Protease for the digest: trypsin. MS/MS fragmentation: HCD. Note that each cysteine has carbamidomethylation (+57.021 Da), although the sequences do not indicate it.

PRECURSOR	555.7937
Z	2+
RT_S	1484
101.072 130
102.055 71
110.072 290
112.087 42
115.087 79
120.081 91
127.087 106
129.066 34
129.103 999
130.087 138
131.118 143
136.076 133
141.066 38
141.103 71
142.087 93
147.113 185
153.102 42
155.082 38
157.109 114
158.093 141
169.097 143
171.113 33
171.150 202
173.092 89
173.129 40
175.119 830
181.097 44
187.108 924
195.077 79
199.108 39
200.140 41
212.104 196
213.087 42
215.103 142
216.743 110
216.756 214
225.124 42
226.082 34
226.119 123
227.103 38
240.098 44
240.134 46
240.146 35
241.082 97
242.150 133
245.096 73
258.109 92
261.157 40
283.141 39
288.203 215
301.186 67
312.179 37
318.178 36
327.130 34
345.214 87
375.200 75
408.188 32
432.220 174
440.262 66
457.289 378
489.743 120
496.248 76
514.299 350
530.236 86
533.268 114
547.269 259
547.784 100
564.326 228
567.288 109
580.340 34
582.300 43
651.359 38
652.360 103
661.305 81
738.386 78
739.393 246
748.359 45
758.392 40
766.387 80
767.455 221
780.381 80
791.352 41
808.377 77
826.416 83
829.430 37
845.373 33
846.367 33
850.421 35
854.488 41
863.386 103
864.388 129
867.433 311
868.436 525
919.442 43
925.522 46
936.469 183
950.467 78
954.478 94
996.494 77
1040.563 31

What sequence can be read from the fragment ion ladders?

The precursor is at m/z 555.7937, its charge is 2+, and its neutral mass is 1109.573 Da.

y ladder, read from the C-terminal end, beginning with water plus a proton (19.018):
y1 175.119: +156.101 = R
y 564.326: +389.207 = a gap, not read here
y 826.416: +262.090 = a gap that could be D + F, or M + M
y 954.478: +128.062 = Q
Beyond the last y ion, up to the whole peptide (MH+): 156.10 = R

With a proton (1.007) as the starting point, the b ladder from the N-terminus reads:
b 547.269: +546.262 = a gap, not read here
b 661.305: +114.036 = N
b 808.377: +147.072 = F
b 936.469: +128.092 = K
Remaining mass between the last b ion and MH+ - H2O: 156.10 = R

Reading, N- to C-terminus: RQ(262.090 Da)NFKR (unresolved stretches are given as masses).

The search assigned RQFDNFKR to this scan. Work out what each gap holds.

Gap 262.090 -> FD (262.095)
Whole peptide: calculated 1109.573 Da, measured 1109.573.

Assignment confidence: 99%
Peak assignments: imm Q (101.07); imm R-NH3 (112.09); imm F (120.08); y1-H2O (157.11); y1-NH3 (158.09); y1 (175.12); b4-NH3 (530.24); b4 (547.27); y4 (564.33); b5 (661.31); a6 (780.38); b6-NH3 (791.35); b6 (808.38); y6 (826.42); b7-NH3 (919.44); b7 (936.47); y7 (954.48)
Another precursor seems to contribute: VVNANQNASPNVPGKR/3 at m/z 555.63, with y4 (457.29); y7 (767.46); y8 (854.49); y9 (925.52)